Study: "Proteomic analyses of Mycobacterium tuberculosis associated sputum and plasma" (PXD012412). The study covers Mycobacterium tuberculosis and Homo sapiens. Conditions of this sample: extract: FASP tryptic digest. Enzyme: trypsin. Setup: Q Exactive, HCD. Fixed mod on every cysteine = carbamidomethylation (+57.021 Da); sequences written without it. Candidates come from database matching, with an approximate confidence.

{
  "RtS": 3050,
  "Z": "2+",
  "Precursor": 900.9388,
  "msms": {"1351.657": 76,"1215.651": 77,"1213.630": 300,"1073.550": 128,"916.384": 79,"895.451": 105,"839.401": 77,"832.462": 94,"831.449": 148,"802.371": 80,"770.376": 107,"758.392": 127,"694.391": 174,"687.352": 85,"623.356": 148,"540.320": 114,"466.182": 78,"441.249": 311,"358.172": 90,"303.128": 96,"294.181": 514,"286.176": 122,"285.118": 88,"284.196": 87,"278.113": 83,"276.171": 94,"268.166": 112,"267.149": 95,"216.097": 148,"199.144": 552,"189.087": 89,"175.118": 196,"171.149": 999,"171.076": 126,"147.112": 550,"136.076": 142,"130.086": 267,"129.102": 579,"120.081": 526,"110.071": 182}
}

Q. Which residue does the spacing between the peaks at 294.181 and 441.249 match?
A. The peaks are 147.068 apart, matching phenylalanine (F) with residue mass 147.068.

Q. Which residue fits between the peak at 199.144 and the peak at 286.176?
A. The peaks are 87.032 apart, matching serine (S) with residue mass 87.032.

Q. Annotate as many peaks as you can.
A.
- y_1 +K, 147.112
- y_2 +F, 294.181
- y_3 +F, 441.249
- y_4 +V, 540.320
- y_5 +M(+15.99), 687.352
- y_6 +A, 758.392
- y_7 +H, 895.451
- b_2 +VV, 199.144
- b_3 +S, 286.176
- y_1-H2O, 129.102
- y_1-NH3, 130.086
- y_2-H2O, 276.171
- y_5-CH4SO, 623.356
- y_6-CH4SO, 694.391
- y_7-CH4SO, 831.449
- y_9-CH4SO, 1073.550
- b_3-H2O, 268.166
- a_2, 171.149
- int. ST-H2O, 171.076
- int. ST, 189.087
- int. TN, 216.097
- int. NY, 278.113
- int. STN-H2O, 285.118
- int. STN, 303.128
- imm. H, 110.071
- imm. F, 120.081
- imm. Y, 136.076

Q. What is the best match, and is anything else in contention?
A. VVSTNYNQHAM(+15.99)VFFK [99%]